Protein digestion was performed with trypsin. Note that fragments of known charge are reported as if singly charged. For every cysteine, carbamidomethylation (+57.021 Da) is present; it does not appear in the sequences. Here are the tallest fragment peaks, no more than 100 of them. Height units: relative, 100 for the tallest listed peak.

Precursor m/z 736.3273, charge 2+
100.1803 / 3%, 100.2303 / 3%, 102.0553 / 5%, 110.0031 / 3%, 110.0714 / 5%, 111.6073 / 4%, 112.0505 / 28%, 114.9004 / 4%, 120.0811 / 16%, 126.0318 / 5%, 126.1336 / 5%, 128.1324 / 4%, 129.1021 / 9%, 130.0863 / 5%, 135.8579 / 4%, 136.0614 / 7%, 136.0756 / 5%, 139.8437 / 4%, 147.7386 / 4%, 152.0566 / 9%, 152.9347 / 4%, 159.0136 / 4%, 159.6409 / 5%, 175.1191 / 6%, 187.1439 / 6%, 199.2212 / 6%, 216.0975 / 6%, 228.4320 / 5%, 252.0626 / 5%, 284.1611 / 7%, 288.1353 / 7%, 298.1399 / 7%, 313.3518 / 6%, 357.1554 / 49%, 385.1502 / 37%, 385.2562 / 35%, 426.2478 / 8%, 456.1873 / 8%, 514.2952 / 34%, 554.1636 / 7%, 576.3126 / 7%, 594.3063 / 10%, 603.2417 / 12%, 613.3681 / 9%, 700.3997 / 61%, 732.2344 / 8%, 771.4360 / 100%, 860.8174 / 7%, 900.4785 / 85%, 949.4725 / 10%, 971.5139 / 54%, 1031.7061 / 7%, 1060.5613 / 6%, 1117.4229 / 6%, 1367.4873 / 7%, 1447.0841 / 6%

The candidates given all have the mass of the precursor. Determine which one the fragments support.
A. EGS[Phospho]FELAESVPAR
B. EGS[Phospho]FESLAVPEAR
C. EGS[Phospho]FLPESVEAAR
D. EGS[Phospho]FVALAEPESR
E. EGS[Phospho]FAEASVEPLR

Final answer: E, EGS[Phospho]FAEASVEPLR.

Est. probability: 99%
What each peak is: y7 = 771.4360; y8 = 900.4785; y6 = 700.3997; y9 = 971.5139; y3 = 385.2562; y4 = 514.2952; immonium F = 120.0811; b6-H3PO4 = 603.2417; y11-H3PO4++ = 594.3063; y5 = 613.3681; b5-H2O = 554.1636; y1 = 175.1191; a1 = 102.0553